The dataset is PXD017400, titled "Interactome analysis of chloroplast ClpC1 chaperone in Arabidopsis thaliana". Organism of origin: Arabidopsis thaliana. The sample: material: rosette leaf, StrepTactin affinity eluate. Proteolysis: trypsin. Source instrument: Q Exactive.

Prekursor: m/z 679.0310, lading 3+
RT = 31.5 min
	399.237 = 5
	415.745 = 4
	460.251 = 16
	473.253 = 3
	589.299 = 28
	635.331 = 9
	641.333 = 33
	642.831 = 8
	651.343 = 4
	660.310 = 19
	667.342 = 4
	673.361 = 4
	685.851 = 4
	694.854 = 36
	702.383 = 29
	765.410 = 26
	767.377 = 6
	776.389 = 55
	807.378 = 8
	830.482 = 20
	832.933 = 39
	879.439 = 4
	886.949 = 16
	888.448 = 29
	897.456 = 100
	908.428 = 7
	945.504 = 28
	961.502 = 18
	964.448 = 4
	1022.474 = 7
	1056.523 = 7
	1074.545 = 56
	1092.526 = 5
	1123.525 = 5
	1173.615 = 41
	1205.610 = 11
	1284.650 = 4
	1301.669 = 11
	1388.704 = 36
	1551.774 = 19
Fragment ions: 897.46 y15²⁺; 1074.55 y9; 776.39 y13²⁺; 1173.62 y10; 832.93 y14²⁺; 1388.70 y12; 694.85 y12²⁺; 641.33 y16³⁺; 888.45 y15-H2O²⁺; 702.38 y6; 589.30 y5; 945.50 y8; 830.48 y7; 1551.77 y13; 961.50 y16²⁺; 460.25 y4; 1301.67 y11; 1205.61 b10; 642.83 y11-NH3²⁺; 1056.52 y9-H2O; 767.38 y13-H2O²⁺; 1284.65 y11-NH3; 685.85 y12-H2O²⁺; 673.36 parent-NH3³⁺; 415.75 y7²⁺; 651.34 y11²⁺; 473.25 y8²⁺
Putative peptide: LKELYSQVEDKIEGIDR
ID confidence: 99%
Next best: none close
PTMs: none
Molecular formula: C89H147N23O31
Calculated mass: 2034.0633 Da
Explained intensity: 85%
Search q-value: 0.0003
Precursor neutral mass: 2034.071 Da